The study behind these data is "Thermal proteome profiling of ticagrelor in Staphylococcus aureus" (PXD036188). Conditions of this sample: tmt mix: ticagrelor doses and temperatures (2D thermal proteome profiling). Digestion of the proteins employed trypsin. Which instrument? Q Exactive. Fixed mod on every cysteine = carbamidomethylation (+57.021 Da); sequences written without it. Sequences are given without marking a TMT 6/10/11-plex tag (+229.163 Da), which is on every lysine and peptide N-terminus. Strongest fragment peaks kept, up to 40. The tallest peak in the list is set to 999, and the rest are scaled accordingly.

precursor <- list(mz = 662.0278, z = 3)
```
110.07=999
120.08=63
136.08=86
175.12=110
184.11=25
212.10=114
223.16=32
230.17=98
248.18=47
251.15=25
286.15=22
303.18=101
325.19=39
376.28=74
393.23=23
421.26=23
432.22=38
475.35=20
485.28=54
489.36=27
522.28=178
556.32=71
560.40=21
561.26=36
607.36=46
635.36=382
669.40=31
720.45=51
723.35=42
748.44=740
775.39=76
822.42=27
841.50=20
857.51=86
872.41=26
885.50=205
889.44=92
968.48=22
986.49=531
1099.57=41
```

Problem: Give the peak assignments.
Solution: y1 at 175.12 | y2 at 303.18 | y3 at 432.22 | y4 at 561.26 | y6 at 775.39 | y7 at 889.44 | y8 at 986.49 | y9 at 1099.57 | b1 at 393.23 | b2 at 522.28 | b3 at 635.36 | b4 at 748.44 | b5 at 885.50 | y2-NH3 at 286.15 | y7-NH3 at 872.41 | y8-H2O at 968.48 | a3 at 607.36 | a4 at 720.45 | a5 at 857.51 | internal-PN-CO at 184.11 | internal-PN at 212.10 | internal-LH-CO at 223.16 | internal-LH at 251.15 | internal-LPN at 325.19 | Imm-H at 110.07 | Imm-Y at 136.08 | whole tag at 230.17

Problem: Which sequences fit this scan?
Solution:
1. YEILHLPNLTEEQR (confident, 99%)